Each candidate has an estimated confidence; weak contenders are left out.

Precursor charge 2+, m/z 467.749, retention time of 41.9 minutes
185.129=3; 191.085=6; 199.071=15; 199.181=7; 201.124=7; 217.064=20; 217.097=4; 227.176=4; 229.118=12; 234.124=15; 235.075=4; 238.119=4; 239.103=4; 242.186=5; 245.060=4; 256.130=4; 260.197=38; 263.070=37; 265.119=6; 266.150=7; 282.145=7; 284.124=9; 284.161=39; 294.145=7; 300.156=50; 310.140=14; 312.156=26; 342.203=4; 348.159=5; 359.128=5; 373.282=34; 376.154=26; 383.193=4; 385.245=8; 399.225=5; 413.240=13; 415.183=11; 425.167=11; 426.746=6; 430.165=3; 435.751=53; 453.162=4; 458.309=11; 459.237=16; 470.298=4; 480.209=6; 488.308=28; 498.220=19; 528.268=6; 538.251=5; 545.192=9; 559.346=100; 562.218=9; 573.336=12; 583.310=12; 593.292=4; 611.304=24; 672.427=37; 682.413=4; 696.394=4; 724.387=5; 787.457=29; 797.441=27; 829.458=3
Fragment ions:
y2	260.197
y3	373.282
y4	488.308
y5	559.346
y6	672.427
y7	787.457
b2	263.070
b3	376.154
b5	562.218
y2-H2O	242.186
y4-H2O	470.298
b2-CH4SO	199.071
b2-H2O	245.060
b3-CH4SO	312.156
b4-CH4SO	383.193
b5-CH4SO	498.220
b6-CH4SO	611.304
b7-CH4SO	724.387
a2	235.075
a3	348.159
prec-CH4SO^2	435.751
prec-NH3^2	459.237
internal IA	185.129
internal LL-CO	199.181
internal DI-CO	201.124
internal LL	227.176
internal DI	229.118
internal DIA	300.156
internal DLL	342.203
internal IADL	413.240
internal DIAD	415.183
Peptide candidates: {"M[Oxidation]DIADLLK": "99%"}
PTMs: oxidation on M1
Elemental formula: C40H71N9O14S
Explained intensity: 69%
Bond coverage: 6 of 7
From protein: Transcription termination/antitermination protein NusA (nusA, Q8KFT2)
Protein positions: 42-49

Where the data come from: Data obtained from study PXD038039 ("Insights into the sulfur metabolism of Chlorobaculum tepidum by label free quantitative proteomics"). The sample analysed here came from Chlorobaculum tepidum TLS. Sample conditions: material: extracellular sulfur globules; time: 40 hours post incubation. The protease here was trypsin. Method used for fragmentation: HCD.